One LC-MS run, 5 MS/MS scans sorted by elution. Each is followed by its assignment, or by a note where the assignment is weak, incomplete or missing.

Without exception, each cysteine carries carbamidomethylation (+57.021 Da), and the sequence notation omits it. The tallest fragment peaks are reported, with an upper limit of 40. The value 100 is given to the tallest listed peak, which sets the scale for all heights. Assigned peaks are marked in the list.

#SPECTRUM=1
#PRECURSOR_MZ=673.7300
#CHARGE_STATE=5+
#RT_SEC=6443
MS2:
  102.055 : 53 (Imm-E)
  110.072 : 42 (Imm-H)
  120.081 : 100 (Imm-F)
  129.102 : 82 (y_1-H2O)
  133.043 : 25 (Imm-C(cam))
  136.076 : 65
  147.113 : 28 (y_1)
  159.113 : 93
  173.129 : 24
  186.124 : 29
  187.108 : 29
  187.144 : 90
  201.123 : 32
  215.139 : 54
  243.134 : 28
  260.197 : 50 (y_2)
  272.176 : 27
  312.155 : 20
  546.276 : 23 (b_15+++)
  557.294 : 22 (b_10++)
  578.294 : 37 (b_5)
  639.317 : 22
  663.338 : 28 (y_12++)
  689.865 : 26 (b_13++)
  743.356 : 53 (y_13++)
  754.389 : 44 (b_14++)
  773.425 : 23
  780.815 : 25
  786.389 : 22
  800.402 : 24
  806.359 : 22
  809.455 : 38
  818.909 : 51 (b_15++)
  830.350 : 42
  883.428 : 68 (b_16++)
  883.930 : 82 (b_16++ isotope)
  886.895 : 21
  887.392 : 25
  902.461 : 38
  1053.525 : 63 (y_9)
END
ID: PETLHPGRPQPPAEEELCSGKPFDAFTDLK isolated at M+1
Estimated confidence: strong
Explained intensity: 52%
Protein match: Vitronectin (VTN, P04004)
Residues: 139-168
Measured neutral mass: 3363.614 Da (M+1 peak)

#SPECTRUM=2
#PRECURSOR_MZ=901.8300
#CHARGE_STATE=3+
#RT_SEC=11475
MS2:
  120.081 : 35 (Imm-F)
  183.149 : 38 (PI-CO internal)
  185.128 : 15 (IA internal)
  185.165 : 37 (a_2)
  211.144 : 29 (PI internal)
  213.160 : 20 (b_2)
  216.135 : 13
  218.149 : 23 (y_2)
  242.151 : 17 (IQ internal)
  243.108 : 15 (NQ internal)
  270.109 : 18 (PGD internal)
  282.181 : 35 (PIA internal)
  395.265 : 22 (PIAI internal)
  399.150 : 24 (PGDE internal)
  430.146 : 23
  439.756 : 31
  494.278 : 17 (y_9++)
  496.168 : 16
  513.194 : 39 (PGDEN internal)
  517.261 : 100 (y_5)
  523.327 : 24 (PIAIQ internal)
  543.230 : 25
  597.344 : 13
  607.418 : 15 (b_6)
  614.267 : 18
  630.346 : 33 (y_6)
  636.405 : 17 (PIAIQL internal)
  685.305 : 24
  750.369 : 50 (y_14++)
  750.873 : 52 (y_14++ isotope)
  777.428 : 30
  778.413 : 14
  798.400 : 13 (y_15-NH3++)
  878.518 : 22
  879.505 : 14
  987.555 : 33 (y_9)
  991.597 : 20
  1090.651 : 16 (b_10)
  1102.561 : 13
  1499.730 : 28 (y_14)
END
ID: IVPIAIQLNQIPGDENPIFLPSDAK isolated at M+1
Estimated confidence: strong
Explained intensity: 73%
Protein match: Polyunsaturated fatty acid 5-lipoxygenase (ALOX5, P09917)
Residues: 321-345
Measured neutral mass: 2702.468 Da (M+1 peak)

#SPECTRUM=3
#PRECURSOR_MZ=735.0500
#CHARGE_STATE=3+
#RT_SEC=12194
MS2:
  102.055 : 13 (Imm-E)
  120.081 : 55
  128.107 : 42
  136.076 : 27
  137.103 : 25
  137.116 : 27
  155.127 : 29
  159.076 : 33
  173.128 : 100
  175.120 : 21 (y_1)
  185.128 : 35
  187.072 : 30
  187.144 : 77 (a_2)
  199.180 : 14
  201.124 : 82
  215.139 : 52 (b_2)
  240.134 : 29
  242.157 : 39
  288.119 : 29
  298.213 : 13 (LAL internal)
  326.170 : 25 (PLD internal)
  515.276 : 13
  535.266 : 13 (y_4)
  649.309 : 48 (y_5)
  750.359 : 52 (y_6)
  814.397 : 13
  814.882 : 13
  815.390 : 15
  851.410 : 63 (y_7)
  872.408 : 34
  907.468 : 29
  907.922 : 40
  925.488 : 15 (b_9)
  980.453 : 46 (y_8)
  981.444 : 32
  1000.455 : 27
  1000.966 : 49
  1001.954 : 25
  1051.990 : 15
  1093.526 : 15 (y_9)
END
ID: TLSNPLDLALALETTNSLCR isolated at M+1
Estimated confidence: weak
Runners-up: TLSN[+0.9840]PLDLALALETTNSLCR (weak)
Either deamidation, or the instrument picked a heavier isotope.
Protein match: SURP and G-patch domain-containing protein 2 (SUGP2, Q8IX01)
Residues: 458-477
Measured neutral mass: 2202.128 Da (M+1 peak)

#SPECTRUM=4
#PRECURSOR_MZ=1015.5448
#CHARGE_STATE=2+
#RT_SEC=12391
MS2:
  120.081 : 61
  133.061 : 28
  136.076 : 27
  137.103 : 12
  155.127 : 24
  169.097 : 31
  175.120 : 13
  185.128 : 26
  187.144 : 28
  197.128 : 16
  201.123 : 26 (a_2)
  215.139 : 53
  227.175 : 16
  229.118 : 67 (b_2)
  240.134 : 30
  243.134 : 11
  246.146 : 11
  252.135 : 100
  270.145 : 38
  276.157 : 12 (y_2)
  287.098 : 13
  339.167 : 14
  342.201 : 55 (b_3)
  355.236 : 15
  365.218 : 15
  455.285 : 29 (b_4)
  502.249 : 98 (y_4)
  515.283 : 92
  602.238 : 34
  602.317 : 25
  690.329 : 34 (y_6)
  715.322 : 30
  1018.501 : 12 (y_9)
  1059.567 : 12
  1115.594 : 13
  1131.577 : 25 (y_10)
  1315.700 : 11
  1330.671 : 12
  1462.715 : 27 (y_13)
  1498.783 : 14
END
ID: EVLLLMQ[+0.9840]ALNTLSTPEEK
Estimated confidence: weak
Runners-up: EVLLLMQALNTLSTPEEK isolated at M+1 (weak)
Either deamidation, or the instrument picked a heavier isotope.
Measured neutral mass: 2029.075 Da

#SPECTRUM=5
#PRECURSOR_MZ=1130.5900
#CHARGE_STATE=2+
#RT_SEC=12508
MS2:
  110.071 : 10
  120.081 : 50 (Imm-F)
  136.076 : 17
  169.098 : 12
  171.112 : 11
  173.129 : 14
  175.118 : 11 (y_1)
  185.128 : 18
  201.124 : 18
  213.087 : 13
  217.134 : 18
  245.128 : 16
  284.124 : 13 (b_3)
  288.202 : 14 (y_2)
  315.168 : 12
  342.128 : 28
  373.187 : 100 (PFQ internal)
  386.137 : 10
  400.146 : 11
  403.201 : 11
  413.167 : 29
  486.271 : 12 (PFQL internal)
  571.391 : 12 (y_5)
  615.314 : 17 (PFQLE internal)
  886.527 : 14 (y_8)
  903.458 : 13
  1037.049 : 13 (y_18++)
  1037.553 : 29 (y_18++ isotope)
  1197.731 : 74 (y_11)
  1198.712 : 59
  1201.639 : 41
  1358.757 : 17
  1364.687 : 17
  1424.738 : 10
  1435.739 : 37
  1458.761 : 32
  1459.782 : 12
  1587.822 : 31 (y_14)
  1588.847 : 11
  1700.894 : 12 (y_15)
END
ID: DAPFQLETCPLTTVDALVLR isolated at M+1
Estimated confidence: strong
Explained intensity: 45%
Protein match: Transmembrane protein 161A (TMEM161A, Q9NX61)
Residues: 79-98
Measured neutral mass: 2259.165 Da (M+1 peak)

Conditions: The sample was sourced from Homo sapiens. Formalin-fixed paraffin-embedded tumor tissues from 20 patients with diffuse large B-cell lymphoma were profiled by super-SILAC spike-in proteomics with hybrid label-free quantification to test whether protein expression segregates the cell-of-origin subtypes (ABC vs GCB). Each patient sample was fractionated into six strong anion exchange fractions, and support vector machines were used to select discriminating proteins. Sample conditions: material: formalin-fixed paraffin-embedded tumor tissue; clinical group: diffuse large B-cell lymphoma; mixed: patient tumor and super-SILAC cell line standard; extract: tryptic peptides, strong anion exchange fractionation. Digest: trypsin. Fragmentation technique: HCD.